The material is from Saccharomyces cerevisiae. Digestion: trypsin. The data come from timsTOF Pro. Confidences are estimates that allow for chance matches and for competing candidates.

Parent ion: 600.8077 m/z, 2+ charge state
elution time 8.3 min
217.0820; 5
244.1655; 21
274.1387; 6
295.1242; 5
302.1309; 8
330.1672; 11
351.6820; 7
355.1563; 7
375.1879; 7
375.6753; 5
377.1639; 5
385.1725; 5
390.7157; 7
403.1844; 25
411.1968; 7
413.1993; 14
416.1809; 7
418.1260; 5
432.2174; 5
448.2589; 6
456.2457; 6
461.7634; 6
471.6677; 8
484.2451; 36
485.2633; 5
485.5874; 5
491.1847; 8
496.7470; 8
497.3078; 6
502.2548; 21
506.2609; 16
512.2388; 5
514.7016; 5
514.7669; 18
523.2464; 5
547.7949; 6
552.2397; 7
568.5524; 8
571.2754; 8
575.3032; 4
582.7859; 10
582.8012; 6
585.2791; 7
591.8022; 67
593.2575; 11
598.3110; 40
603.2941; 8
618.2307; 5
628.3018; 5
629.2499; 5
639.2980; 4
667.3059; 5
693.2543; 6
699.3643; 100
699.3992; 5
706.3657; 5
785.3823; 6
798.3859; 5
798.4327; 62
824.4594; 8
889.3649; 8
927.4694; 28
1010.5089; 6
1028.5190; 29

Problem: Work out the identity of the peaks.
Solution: 244.1655 y(2), 274.1387 b(3), 302.1309 internal ATE, 330.1672 internal TEV, 375.1879 a(4), 385.1725 b(4)-H2O, 390.7157 y(7)-H2O++, 403.1844 b(4), 484.2451 b(5)-H2O, 502.2548 b(5), 506.2609 y(9)-NH3++, 514.7669 y(9)++, 575.3032 a(6), 585.2791 b(6)-H2O, 591.8022 precursor-H2O++, 598.3110 y(5), 603.2941 b(6), 699.3643 y(6), 798.4327 y(7), 927.4694 y(8), 1010.5089 y(9)-H2O, 1028.5190 y(9)

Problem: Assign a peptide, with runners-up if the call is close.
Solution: TATEVTPQEPK, probability 99%

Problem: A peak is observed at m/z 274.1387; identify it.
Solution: m/z 274.1387, ion b(3), the first 3 residues (TAT), charge 1+.

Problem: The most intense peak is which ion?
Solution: The peak at m/z 699.3643 belongs to y(6), i.e. the last 6 residues (TPQEPK), charge 1+.

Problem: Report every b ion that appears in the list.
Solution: b3, b4, b5 and b6.